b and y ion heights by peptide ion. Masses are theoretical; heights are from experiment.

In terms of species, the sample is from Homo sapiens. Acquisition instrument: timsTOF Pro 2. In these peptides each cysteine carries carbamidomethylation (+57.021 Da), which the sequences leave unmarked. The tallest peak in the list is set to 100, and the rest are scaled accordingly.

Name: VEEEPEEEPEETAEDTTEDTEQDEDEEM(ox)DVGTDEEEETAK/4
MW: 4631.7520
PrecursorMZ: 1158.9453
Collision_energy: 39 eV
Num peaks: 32
147.113 82 y1
218.150 21 y2
319.198 46 y3
358.161 63 b3
448.240 42 y4
487.203 83 b4
577.283 46 y5
584.256 64 b5
706.325 52 y6
713.299 18 b6
835.368 39 y7
842.341 50 b7
921.857 35 y16(2+)
950.395 68 y8
971.384 100 b8
1051.443 45 y9
1068.437 25 b9
1107.921 21 y19(2+)
1108.464 83 y10
1197.479 21 b10
1207.532 25 y11
1322.559 42 y12
1326.522 21 b11
1446.049 28 y25(2+)
1469.595 44 y13
1503.562 20 y26(2+)
1598.637 17 y14
1603.602 29 y28(2+)
1727.680 25 y15
1742.676 27 b15
1842.707 24 y16
1843.724 20 b16

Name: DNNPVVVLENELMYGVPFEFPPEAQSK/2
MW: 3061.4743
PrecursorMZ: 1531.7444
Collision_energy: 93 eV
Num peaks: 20
234.145 38 y2
344.120 63 b3
433.241 24 y4
441.173 48 b4
540.241 6 b5
562.283 31 y5
639.310 44 b6
659.336 50 y6
738.378 41 b7
756.389 100 y7
903.457 43 y8
980.505 8 b9
1032.500 33 y9
1094.548 6 b10
1276.621 48 y11
1336.674 33 b12
1375.689 14 y12
1432.711 22 y13
1595.774 47 y14
1726.815 17 y15

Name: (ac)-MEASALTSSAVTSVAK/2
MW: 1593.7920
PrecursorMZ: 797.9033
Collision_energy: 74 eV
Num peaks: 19
218.150 43 y2
303.101 100 b2
317.218 42 y3
374.138 64 b3
404.250 42 y4
461.170 47 b4
505.298 51 y5
532.207 29 b5
604.366 51 y6
645.291 30 b6
675.404 39 y7
746.339 24 b7
762.436 23 y8
849.468 43 y9
950.515 49 y10
1063.599 50 y11
1134.636 12 y12
1221.668 21 y13
1421.748 22 y15

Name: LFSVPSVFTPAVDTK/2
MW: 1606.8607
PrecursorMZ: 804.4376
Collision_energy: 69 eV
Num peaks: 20
248.160 77 y2
261.160 91 b2
348.192 100 b3
363.187 26 y3
462.256 26 y4
533.293 25 y5
630.346 91 y6
631.345 34 b6
730.413 16 b7
731.393 35 y7
878.462 42 y8
977.530 31 y9
978.529 27 b9
1064.562 47 y10
1146.619 15 b11
1161.615 65 y11
1245.688 15 b12
1260.683 9 y12
1347.715 18 y13
1360.715 9 b13

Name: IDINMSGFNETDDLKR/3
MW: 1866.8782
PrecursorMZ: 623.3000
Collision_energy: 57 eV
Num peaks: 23
175.119 24 y1
229.118 40 b2
303.214 64 y2
342.202 20 b3
416.298 100 y3
456.245 14 b4
531.325 97 y4
569.280 32 y9(2+)
587.286 16 b5
641.307 24 y11(2+)
646.352 98 y5
706.827 10 y12(2+)
731.339 14 b7
747.400 88 y6
847.391 20 b15(2+)
876.442 60 y7
990.485 56 y8
992.451 33 b9
1137.553 25 y9
1194.575 51 y10
1281.607 88 y11
1412.647 25 y12
1526.690 16 y13

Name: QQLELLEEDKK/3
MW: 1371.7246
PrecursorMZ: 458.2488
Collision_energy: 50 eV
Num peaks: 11
257.124 44 b2
275.208 64 y2
370.208 63 b3
390.235 61 y3
499.251 70 b4
502.269 54 y8(2+)
519.277 100 y4
612.335 48 b5
648.320 90 y5
761.404 84 y6
874.488 21 y7

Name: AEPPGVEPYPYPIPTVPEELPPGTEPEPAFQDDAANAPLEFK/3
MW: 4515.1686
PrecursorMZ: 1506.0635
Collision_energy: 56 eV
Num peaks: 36
147.113 77 y1
298.140 100 b3
395.193 76 b4
423.224 85 y3
536.308 57 y4
551.282 86 b6
633.361 53 y5
680.325 66 b7
704.398 38 y6
777.378 35 b8
817.396 58 y15(2+)
818.441 50 y7
889.478 74 y8
930.444 74 y17(2+)
940.441 39 b9
960.515 32 y9
1037.494 29 b10
1171.053 48 y22(2+)
1190.569 10 y11
1200.557 29 b11
1227.595 77 y23(2+)
1297.610 24 b12
1318.627 37 y12
1405.164 45 y26(2+)
1410.694 54 b13
1465.696 52 y13
1507.747 39 b14
1536.733 27 y14
1553.748 48 y29(2+)
1608.794 28 b15
1633.786 40 y15
1707.863 26 b16
1740.348 35 y32(2+)
1788.875 46 y33(2+)
1859.881 40 y17
1988.924 52 y18

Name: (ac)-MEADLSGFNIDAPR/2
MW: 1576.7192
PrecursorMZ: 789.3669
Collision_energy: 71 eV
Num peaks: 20
174.058 27 b1
175.119 19 y1
272.172 61 y2
303.101 100 b2
343.209 70 y3
374.138 34 b3
458.236 37 y4
489.165 58 b4
571.320 26 y5
602.249 10 b5
685.363 39 y6
689.281 22 b6
832.431 32 y7
889.453 66 y8
976.485 55 y9
1089.569 75 y10
1120.498 3 b10
1204.596 23 y11
1275.633 18 y12
1404.675 10 y13

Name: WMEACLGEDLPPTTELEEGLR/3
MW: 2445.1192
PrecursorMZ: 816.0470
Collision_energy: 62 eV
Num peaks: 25
175.119 16 y1
318.127 20 b2
345.224 18 y3
447.170 27 b3
474.267 18 y4
518.207 16 b4
524.269 16 y9(2+)
572.796 24 y10(2+)
603.310 27 y5
621.322 100 y11(2+)
678.237 21 b5
716.394 29 y6
791.321 21 b6
845.436 22 y7
848.343 15 b7
946.484 6 y8
977.386 6 b8
1047.532 15 y9
1092.412 12 b9
1144.584 29 y10
1205.497 3 b10
1241.637 10 y11
1302.549 12 b11
1354.721 13 y12
1730.740 13 b15

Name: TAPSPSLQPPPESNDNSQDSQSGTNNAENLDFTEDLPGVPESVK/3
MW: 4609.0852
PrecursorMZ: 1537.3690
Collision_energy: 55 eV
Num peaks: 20
147.113 72 y1
559.309 92 y5
654.346 48 b7
658.377 43 y6
715.398 79 y7
782.404 100 b8
812.451 48 y8
879.457 63 b9
925.535 64 y9
1040.562 29 y10
1169.605 28 y11
1202.605 10 b12
1270.652 12 y12
1532.748 55 y14
1645.832 67 y15
1759.875 37 y16
1866.325 41 y35(2+)
1888.917 22 y17
1914.851 53 y36(2+)
1959.955 43 y18

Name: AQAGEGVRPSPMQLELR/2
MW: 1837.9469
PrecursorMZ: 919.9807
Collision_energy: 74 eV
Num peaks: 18
200.103 64 b2
271.140 54 b3
288.203 100 y2
417.246 57 y3
457.204 8 b5
514.226 17 b6
530.330 61 y4
613.294 9 b7
658.388 58 y5
769.395 67 b8
789.429 81 y6
886.482 36 y7
953.480 46 b10
1070.566 56 y9
1181.573 8 b12
1309.632 38 b13
1551.758 41 b15
1664.843 44 b16

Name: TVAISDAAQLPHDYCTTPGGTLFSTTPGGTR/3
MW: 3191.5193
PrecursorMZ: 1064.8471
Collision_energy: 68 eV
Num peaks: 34
272.160 94 b3
333.188 59 y3
472.277 26 b5
487.262 66 y5
569.299 36 y11(2+)
587.304 36 b6
588.310 46 y6
658.341 34 b7
674.846 100 y14(2+)
689.358 36 y7
725.370 36 y15(2+)
729.378 39 b8
776.390 34 y8
821.880 20 b15(2+)
857.436 46 b9
922.928 32 b17(2+)
923.458 56 y9
970.520 50 b10
1036.542 39 y10
1063.484 33 y20(2+)
1079.000 61 b21(2+)
1112.010 39 y21(2+)
1168.552 34 y22(2+)
1194.611 23 y12
1251.633 16 y13
1252.592 31 b24(2+)
1348.686 42 y14
1353.639 31 b26(2+)
1404.648 44 y27(2+)
1449.733 30 y15
1482.722 20 b14
1743.801 34 b16
1844.848 31 b17
1873.875 24 y18

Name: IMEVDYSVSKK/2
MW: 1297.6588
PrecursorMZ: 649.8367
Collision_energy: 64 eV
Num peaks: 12
245.132 29 b2
275.208 35 y2
362.240 33 y3
374.174 21 b3
461.308 11 y4
548.340 39 y5
711.404 100 y6
826.430 42 y7
925.499 41 y8
937.434 21 b8
1054.542 19 y9
1185.582 42 y10

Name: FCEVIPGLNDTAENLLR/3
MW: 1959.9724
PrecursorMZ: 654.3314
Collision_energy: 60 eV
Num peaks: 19
175.119 19 y1
288.203 18 y2
308.106 100 b2
401.287 28 y3
437.149 60 b3
515.330 36 y4
536.217 35 b4
644.373 53 y5
649.301 26 b5
715.410 45 y6
803.376 23 b7
816.457 41 y7
827.444 19 y15(2+)
931.484 33 y8
1030.503 8 b9
1045.527 31 y9
1158.611 4 y10
1215.633 36 y11
1312.686 19 y12